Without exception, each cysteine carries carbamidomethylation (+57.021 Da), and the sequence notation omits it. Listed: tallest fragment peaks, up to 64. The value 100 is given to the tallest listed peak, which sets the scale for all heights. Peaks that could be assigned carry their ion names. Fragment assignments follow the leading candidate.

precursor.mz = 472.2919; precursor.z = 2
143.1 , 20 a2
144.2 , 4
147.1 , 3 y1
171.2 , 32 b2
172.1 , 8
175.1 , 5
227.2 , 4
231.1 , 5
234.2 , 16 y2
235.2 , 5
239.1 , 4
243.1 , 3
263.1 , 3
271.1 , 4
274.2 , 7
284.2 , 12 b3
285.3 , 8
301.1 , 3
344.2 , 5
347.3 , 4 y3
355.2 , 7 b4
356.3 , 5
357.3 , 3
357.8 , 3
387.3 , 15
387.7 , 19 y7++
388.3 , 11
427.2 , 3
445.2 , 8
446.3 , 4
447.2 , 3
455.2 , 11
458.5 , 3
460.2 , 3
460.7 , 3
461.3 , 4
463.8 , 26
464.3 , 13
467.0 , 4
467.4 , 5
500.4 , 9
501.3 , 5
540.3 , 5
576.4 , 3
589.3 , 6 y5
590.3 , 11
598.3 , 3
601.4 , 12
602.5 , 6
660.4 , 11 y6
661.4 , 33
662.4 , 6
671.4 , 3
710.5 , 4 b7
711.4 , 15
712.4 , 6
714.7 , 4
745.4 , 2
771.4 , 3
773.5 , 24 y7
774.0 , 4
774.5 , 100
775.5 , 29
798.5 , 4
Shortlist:
1) AVLAELLSK: 99%
Modifications: none
Theoretical neutral mass: 942.5750 Da
Explained intensity: 25%

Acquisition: Sample from Prymnesium parvum. Sample details: strain: 12B1; material: lyophilized cell pellet; extract: tryptic peptides (urea/SDS lysate). The digesting enzyme was trypsin. The spectra come from Orbitrap Fusion, and fragmentation was by CID. Fragment m/z values are accurate only to about 0.5.